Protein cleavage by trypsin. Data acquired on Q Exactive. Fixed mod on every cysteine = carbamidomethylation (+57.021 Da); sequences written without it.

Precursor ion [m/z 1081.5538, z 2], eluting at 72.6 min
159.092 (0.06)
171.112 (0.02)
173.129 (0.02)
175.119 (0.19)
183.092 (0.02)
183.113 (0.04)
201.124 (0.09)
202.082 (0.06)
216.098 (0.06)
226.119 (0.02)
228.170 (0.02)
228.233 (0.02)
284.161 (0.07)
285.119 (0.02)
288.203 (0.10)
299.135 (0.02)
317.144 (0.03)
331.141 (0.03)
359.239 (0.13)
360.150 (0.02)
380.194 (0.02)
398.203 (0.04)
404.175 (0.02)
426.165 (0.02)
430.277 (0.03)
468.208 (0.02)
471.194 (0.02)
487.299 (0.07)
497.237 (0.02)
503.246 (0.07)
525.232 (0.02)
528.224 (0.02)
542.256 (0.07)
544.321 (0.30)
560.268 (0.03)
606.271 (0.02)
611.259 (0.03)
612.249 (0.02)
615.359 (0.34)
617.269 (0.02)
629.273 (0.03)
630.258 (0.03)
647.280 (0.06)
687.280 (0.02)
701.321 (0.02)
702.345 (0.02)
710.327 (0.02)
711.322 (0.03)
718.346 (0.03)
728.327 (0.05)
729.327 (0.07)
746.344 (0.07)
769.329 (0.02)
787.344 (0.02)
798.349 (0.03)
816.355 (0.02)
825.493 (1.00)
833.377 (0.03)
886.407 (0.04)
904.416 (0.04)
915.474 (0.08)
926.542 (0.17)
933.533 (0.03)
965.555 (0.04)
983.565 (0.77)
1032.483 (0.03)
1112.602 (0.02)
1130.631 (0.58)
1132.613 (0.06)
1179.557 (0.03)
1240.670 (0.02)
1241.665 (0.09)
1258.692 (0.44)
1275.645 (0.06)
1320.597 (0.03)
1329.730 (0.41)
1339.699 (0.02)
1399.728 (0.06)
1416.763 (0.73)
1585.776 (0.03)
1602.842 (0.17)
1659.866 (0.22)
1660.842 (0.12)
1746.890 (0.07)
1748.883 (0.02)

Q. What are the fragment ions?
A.
175.119: y1 +R
288.203: y2 +L
359.239: y3 +A
430.277: y4 +A
487.299: y5 +G
544.321: y6 +G
615.359: y7 +A
825.493: y9 +PI
926.542: y10 +T
983.565: y11 +G
1130.631: y12 +F
1258.692: y13 +Q
1329.730: y14 +A
1416.763: y15 +S
1602.842: y16 +W
1659.866: y17 +G
1746.890: y18 +S
201.124: b2 +VT
503.246: b5 +TNS
560.268: b6 +G
746.344: b7 +W
833.377: b8 +S
904.416: b9 +A
1032.483: b10 +Q
965.555: y11-H2O
1240.670: y13-H2O
1241.665: y13-NH3
1399.728: y15-NH3
183.113: b2-H2O
284.161: b3-H2O
398.203: b4-H2O
542.256: b6-H2O
729.327: b7-NH3
816.355: b8-NH3
886.407: b9-H2O
1320.597: b13-NH3
173.129: a2
202.082: int NS
216.098: int TN
299.135: int TTN-H2O
317.144: int TTN
331.141: int SGW
360.150: int TNSG
404.175: int TTNS
159.092: imm W

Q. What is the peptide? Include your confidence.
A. VTTNSGWSAQFGTPIAGGAALR
Reliability: very high, 99%
Other candidates: none

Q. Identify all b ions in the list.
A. b2, b5, b6, b7, b8, b9 and b10.

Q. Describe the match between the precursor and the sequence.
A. By calculation the m/z is 1081.5531, which means an error of +0.7 ppm.